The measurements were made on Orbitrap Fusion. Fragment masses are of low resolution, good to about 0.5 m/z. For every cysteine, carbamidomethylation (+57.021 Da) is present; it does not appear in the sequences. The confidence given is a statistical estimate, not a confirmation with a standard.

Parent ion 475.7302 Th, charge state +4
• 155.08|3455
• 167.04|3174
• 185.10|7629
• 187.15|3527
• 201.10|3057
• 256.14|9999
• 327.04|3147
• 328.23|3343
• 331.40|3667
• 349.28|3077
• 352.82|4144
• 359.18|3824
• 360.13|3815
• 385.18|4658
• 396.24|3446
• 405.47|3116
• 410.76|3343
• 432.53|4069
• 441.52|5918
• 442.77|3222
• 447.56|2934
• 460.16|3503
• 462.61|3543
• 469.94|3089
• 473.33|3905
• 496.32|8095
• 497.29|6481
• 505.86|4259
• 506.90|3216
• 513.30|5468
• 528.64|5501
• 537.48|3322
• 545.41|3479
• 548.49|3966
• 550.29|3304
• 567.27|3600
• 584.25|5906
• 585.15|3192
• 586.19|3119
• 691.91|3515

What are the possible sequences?
HR[+10.0083]DM[+15.9949]NEK[+8.0142]ELEAQEAR[+10.0083] - secure

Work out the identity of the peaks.
185.10: y1, 256.14: y2, 385.18: y3, 513.30: y4, 584.25: y5, 473.33: b7^2+

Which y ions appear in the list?
y1, y2, y3, y4 and y5.

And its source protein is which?
RNA polymerase II-associated factor 1 homolog (PAF1, Q8N7H5), residues 353 to 367.